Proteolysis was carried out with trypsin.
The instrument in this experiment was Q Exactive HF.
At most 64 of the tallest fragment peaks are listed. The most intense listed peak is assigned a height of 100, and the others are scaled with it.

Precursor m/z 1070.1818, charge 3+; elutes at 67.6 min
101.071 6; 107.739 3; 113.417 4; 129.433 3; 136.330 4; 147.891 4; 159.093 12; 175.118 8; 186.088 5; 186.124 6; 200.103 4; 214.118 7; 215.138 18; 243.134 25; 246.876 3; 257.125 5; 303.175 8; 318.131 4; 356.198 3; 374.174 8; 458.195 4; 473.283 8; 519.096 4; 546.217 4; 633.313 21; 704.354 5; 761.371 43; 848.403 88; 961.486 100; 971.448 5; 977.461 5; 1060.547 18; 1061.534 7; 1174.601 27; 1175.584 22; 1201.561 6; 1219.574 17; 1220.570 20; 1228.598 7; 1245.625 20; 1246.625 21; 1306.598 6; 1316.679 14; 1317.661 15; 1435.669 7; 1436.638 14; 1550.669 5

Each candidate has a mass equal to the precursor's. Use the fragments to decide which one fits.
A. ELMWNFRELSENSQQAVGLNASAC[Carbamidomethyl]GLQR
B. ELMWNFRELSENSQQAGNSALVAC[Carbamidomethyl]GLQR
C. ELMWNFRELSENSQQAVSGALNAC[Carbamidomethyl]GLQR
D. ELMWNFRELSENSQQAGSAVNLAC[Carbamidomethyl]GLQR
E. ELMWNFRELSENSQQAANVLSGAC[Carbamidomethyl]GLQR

Answer: E
Tally of matched b and y ions: 12 for A, 12 for B, 12 for C, 12 for D and 17 for E.

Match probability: 0.99
Labelled peaks: y_1 = 175.118, y_2 = 303.175, y_4 = 473.283, y_5 = 633.313, y_6 = 704.354, y_7 = 761.371, y_8 = 848.403, y_9 = 961.486, y_10 = 1060.547, y_11 = 1174.601, y_12 = 1245.625, y_13 = 1316.679, b_2 = 243.134, b_3 = 374.174, b_7 = 977.461, b_9 = 1219.574, b_11 = 1435.669, y_12-NH3 = 1228.598, a_2 = 215.138, int AN = 186.088, int NV-CO = 186.124, int QA = 200.103, int NV = 214.118, int QQ = 257.125, int NSQQ = 458.195, imm. Q = 101.071, imm. W = 159.093, b_9 13C = 1220.570, y_12 13C = 1246.625